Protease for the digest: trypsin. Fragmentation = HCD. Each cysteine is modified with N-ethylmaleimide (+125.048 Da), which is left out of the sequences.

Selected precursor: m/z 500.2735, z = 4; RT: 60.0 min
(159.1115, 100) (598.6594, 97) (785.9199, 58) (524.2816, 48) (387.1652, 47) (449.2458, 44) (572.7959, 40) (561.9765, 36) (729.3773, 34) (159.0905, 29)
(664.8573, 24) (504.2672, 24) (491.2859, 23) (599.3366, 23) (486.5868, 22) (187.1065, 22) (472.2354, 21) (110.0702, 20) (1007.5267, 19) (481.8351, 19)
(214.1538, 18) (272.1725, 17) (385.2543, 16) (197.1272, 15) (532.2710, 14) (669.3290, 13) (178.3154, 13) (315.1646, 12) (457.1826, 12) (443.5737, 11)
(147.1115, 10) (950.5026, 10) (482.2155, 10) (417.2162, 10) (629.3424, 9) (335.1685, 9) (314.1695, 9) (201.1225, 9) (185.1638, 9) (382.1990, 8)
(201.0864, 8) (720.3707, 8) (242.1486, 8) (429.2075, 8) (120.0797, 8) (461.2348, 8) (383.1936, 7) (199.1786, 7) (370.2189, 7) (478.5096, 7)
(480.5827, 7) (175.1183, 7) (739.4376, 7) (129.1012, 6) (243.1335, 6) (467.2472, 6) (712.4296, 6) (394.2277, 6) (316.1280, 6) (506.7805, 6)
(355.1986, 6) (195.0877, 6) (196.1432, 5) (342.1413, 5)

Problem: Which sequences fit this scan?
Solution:
* SVQILEALHGPALHAGAGEK: high

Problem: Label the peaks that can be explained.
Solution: 110.0702: Imm-H, 129.1012: y1-H2O, 147.1115: y1, 159.1115: a2, 187.1065: b2, 195.0877: int(HG), 201.0864: int(EA), 214.1538: int(QI-CO), 242.1486: int(QI), 243.1335: int(LE), 314.1695: int(LEA), 315.1646: b3, 335.1685: y7++, 382.1990: y12+++, 383.1936: y8-NH3++, 443.5737: y14+++, 461.2348: y5, 467.2472: y10-NH3++, 486.5868: y15+++, 504.2672: y11++, 524.2816: y16+++, 532.2710: y6, 561.9765: y17+++, 572.7959: y12++, 629.3424: y13++, 664.8573: y14++, 669.3290: y7, 720.3707: y15-H2O++, 729.3773: y15++, 785.9199: y16++, 950.5026: y10, 1007.5267: y11

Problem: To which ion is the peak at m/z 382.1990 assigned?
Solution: You are looking at y12+++ at m/z 382.1990, which corresponds to the last 12 residues (HGPALHAGAGEK), charge 3+.

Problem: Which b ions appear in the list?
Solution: b2 and b3.